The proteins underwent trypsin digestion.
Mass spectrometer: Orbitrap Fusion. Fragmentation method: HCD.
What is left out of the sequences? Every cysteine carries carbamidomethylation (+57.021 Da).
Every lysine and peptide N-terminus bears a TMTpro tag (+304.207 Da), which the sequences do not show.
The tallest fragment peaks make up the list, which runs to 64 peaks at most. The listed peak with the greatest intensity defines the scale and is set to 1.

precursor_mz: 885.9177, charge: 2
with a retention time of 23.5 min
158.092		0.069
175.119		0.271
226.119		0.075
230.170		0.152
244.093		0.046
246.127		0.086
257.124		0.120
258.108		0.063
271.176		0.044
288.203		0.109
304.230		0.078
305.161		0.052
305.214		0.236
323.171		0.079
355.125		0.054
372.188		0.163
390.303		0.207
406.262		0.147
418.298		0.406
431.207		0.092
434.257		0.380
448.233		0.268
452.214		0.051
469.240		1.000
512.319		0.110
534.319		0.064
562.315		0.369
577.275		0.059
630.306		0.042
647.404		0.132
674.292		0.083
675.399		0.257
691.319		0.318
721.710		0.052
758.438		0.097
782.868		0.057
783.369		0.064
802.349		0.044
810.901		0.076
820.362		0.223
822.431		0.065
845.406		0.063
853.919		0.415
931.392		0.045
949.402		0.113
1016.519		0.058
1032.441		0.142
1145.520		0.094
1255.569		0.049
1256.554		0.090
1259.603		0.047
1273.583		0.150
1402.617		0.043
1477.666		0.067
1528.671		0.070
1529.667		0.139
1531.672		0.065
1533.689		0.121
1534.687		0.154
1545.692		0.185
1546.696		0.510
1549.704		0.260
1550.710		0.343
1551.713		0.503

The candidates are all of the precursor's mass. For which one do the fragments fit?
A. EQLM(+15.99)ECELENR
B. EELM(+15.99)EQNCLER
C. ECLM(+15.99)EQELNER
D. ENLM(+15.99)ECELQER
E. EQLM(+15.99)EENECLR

E.

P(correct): 99%
Peak labels: 158.092 is y1-NH3; 175.119 is y1; 271.176 is y2-NH3; 288.203 is y2; 305.214 is tag ion; 406.262 is a1; 431.207 is y3-NH3; 434.257 is b1; 448.233 is y3; 534.319 is a2; 562.315 is b2; 577.275 is y4; 647.404 is a3; 674.292 is y5-NH3; 675.399 is b3; 691.319 is y5; 758.438 is b4-CH4SO; 802.349 is y6-H2O; 820.362 is y6; 822.431 is b4; 853.919 is precursor-CH4SO++; 931.392 is y7-H2O; 949.402 is y7; 1016.519 is b6-CH4SO; 1032.441 is y8-CH4SO; 1145.520 is y9-CH4SO; 1259.603 is b8-CH4SO; 1273.583 is y10-CH4SO